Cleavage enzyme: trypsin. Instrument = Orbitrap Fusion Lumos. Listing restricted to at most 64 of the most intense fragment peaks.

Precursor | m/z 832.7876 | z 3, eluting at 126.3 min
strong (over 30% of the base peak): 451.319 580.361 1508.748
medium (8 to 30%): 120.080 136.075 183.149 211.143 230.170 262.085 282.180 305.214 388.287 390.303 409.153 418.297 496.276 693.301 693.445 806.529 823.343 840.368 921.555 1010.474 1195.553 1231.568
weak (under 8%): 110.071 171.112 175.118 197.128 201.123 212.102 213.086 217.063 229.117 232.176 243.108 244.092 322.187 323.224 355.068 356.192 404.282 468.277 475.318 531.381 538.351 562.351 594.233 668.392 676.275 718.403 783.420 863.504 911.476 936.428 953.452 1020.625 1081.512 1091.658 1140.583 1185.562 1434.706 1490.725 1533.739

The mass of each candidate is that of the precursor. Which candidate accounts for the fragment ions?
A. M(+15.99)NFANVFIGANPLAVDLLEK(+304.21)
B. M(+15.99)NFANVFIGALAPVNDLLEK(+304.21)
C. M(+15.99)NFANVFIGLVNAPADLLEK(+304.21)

M(+15.99)NFANVFIGANPLAVDLLEK(+304.21), option A.

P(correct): 0.99
Annotated peaks: 451.319 y1; 580.361 y2; 693.445 y3; 806.529 y4; 921.555 y5; 1020.625 y6; 1091.658 y7; 262.085 b2; 409.153 b3; 594.233 b5; 693.301 b6; 840.368 b7; 953.452 b8; 1010.474 b9; 1081.512 b10; 1195.553 b11; 562.351 y2-H2O; 676.275 b6-NH3; 823.343 b7-NH3; 936.428 b8-NH3; 171.112 int. IG; 183.149 int. PL-CO; 201.123 int. DL-CO; 211.143 int. PL; 212.102 int. NP; 229.117 int. DL; 243.108 int. GAN; 282.180 int. PLA; 356.192 int. IGAN; 496.276 int. PLAVD; 120.080 imm. F; 305.214 whole tag